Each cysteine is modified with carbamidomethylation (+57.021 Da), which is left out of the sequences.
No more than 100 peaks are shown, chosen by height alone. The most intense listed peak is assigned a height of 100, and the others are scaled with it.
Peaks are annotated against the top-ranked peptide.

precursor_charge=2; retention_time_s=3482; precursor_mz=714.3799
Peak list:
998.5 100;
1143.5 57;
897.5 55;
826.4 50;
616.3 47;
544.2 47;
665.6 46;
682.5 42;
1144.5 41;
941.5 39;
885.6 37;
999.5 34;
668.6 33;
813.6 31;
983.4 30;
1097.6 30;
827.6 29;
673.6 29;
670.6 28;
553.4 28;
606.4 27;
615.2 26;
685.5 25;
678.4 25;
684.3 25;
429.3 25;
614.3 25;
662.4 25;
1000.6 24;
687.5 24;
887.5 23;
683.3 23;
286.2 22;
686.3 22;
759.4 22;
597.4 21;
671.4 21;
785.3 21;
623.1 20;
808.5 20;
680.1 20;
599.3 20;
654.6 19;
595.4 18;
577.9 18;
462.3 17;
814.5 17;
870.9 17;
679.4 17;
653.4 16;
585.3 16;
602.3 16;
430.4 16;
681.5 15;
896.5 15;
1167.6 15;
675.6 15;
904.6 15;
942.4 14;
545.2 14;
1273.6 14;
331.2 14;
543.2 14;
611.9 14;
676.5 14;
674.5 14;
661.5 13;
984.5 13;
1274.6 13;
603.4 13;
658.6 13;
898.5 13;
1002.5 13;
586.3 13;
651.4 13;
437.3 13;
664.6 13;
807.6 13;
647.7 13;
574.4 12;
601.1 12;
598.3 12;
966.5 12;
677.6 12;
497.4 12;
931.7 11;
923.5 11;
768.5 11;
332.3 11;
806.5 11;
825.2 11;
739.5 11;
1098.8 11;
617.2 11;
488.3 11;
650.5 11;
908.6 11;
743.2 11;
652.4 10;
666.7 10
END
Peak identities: {"331.2": "b3+", "553.4": "y4+", "602.3": "b6+", "739.5": "y6+", "826.4": "y7+", "827.6": "y7+ 13C", "897.5": "y8+", "898.5": "y8+ 13C", "998.5": "y9+", "999.5": "y9+ 13C", "1097.6": "y10+", "1273.6": "b12+", "1274.6": "b12+ 13C"}
Possible peptides: {"GCLVTASADK[+8.0142]YVK[+8.0142]": "confident"}
Mods: a heavy SILAC label on K10 and a heavy SILAC label on K13 | Formula: C49[13C]12H102N12[15N]4O20S | Calculated mass: 1426.7461 Da | Share of listed intensity explained: 19% | Protein: Periodic tryptophan protein 1 homolog (PWP1, Q13610) | Neutral mass: 1426.745 Da | Residues whose order the peaks leave open: G1-L3, A8-D9, K10-V12

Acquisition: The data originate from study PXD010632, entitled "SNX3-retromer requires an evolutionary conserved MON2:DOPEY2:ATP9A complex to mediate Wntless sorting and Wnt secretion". This sample is of Homo sapiens origin. Recorded for this sample: strain: RPE-1; material: cell lysate; extract: GFP nanotrap immunoprecipitation; silac channels: GFP (light), GFP-SNX3 (medium), GFP-SNX12 (heavy). Protease: trypsin. The instrument was LTQ Orbitrap Velos, and the fragmentation method was CID. Expect fragment mass errors of up to 0.5 m/z.